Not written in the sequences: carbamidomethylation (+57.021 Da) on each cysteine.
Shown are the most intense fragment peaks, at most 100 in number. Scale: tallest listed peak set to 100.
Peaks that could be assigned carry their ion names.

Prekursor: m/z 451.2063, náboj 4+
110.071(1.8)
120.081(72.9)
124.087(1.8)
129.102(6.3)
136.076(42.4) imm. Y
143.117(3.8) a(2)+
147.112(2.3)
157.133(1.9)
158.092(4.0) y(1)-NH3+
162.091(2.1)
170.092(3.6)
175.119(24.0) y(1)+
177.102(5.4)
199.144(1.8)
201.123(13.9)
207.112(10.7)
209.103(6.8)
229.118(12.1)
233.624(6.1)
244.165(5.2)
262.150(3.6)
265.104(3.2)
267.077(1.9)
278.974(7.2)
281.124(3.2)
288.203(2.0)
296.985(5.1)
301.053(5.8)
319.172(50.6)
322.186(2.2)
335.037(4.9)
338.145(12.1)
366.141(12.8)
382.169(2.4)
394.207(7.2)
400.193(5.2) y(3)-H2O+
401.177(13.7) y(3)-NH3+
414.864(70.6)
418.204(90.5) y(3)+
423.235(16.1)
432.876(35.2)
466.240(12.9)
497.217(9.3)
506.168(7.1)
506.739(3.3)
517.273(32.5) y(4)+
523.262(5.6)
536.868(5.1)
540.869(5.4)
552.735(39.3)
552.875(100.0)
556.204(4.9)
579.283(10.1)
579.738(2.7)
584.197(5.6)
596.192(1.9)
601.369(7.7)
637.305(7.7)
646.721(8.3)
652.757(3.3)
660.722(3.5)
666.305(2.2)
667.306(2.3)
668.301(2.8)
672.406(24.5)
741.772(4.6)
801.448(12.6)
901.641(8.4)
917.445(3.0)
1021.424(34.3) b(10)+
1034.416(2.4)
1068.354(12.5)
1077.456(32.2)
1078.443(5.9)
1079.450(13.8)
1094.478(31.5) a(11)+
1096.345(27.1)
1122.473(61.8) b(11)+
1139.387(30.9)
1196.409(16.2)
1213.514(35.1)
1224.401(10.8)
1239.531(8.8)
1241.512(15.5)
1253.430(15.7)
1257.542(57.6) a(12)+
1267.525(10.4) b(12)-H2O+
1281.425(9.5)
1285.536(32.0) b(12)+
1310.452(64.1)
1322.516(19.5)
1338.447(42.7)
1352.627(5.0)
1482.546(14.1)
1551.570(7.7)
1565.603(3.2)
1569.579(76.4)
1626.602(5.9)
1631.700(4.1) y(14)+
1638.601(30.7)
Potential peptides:
#1 VANPSGNLTETYVQDR + a calcium ion in place of two protons (+37.947 Da) (site open) | tentative

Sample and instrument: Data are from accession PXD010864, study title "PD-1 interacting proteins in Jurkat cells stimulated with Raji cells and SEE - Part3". Biological source: Homo sapiens. Protein digestion was performed with trypsin. Spectra were acquired on Orbitrap Fusion Lumos. These are deconvoluted peaks, so an ion of higher charge, the precursor included, can appear at its 1+ m/z.